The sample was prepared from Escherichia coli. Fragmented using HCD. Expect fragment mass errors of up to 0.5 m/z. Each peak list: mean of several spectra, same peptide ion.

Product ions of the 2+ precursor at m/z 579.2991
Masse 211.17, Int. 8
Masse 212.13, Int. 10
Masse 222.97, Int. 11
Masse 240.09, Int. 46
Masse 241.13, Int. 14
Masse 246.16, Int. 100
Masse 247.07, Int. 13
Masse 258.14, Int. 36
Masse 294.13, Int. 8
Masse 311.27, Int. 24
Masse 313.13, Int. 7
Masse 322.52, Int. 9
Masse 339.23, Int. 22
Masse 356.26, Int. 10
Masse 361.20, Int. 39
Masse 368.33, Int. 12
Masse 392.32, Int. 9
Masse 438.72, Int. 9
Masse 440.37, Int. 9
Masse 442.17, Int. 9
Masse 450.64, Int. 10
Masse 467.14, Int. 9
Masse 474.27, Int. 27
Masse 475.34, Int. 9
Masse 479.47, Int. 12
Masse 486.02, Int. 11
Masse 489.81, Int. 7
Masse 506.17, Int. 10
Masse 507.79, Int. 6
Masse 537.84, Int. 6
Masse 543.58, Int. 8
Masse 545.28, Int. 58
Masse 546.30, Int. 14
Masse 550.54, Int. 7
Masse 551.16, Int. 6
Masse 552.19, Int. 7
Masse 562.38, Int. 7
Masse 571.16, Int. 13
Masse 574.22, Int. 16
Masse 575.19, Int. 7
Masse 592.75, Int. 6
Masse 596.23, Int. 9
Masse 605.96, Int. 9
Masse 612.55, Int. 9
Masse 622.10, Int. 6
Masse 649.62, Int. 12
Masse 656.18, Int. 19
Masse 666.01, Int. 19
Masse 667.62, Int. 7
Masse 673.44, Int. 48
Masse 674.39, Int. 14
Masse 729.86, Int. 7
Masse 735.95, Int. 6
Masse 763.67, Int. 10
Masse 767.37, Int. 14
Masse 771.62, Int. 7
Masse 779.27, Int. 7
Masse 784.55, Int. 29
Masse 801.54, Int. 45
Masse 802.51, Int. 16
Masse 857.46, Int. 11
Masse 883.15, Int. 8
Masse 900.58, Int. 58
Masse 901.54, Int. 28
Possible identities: {"EQVQQALN(+0.98)AR": 0.99}
Modifications: deamidation on N8
Elemental formula: C47H80N16O18
Theoretical neutral mass: 1156.5837 Da
Organism: Escherichia coli
Stretches of unproven order: E1-Q2, A9-R10
Fragment assignments:
y2 246.16
y3 361.20
y4 474.27
y5 545.28
y6 673.44
y7 801.54
y8 900.58
b2 258.14
b2-H2O 240.09
b3-H2O 339.23
b5-NH3 596.23
y4 iso1 475.34
y5 iso1 546.30
y6 iso1 674.39
y7 iso1 802.51
y8 iso1 901.54